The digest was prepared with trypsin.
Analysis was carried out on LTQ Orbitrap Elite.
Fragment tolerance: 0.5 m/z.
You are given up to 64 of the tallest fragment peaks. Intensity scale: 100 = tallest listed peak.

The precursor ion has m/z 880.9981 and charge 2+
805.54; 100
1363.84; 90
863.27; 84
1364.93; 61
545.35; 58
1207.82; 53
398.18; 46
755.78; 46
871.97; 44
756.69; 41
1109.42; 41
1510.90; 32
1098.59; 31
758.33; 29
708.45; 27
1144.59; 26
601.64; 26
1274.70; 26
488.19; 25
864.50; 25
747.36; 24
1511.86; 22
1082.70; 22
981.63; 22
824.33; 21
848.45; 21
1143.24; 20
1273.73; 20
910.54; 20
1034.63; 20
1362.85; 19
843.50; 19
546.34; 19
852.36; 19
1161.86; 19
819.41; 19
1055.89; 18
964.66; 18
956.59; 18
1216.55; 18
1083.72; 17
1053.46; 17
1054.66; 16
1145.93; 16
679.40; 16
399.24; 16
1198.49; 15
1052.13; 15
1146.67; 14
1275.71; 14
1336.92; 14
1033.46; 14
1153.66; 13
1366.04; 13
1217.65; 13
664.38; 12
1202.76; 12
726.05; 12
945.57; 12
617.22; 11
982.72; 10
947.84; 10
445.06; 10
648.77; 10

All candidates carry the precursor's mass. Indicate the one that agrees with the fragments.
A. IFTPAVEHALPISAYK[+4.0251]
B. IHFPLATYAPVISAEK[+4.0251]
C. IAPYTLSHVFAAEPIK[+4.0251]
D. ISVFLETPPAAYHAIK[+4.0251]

The answer is B. Ion matches (b and y): 3 for A, 11 for B, 5 for C and 4 for D.

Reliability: very strong
Fragment matches:
m/z 1363.84: y13
m/z 1364.93: y13 isotope
m/z 398.18: b3
m/z 871.97: precursor-18(2+)
m/z 1510.90: y14
m/z 747.36: y7
m/z 1511.86: y14 isotope
m/z 1082.70: y10
m/z 981.63: y9
m/z 1083.72: y10 isotope
m/z 679.40: b6
m/z 399.24: b3 isotope
m/z 1153.66: y11
m/z 982.72: y9 isotope